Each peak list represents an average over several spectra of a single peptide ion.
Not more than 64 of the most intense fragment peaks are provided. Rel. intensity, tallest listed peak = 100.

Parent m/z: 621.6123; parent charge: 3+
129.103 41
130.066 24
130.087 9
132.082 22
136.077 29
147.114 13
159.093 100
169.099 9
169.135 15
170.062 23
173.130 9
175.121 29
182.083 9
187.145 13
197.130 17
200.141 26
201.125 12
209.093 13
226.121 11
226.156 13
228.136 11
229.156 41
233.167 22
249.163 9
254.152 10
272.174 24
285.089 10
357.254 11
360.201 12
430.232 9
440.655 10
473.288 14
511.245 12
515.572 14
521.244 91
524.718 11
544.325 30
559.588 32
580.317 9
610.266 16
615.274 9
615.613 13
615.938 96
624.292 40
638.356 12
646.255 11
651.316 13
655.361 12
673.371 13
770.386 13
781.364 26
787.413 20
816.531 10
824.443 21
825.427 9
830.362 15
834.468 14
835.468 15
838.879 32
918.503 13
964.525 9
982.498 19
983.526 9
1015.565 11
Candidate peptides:
1) WDWQPEPVNEALNAR with a potassium ion in place of a proton (+37.956 Da); the site is not settled 0.99
Protein match: Polyribonucleotide nucleotidyltransferase (pnp, P05055)
Residues: 231-245
Species: Escherichia coli
Interpreted peaks: 175.121 -> y_1, 360.201 -> y_3, 473.288 -> y_4, 544.325 -> y_5, 673.371 -> y_6, 787.413 -> y_7, 983.526 -> y_9, 624.292 -> y_11²⁺, 781.364 -> y_13²⁺, 521.244 -> y_13³⁺, 838.879 -> y_14²⁺, 559.588 -> y_14³⁺, 655.361 -> y_6-H2O, 770.386 -> y_7-NH3, 830.362 -> y_14-NH3²⁺, 615.613 -> prec-H2O³⁺, 615.938 -> prec-NH3³⁺, 159.093 -> imm(W)

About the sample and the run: Sample species: Escherichia coli. Fragmentation: HCD.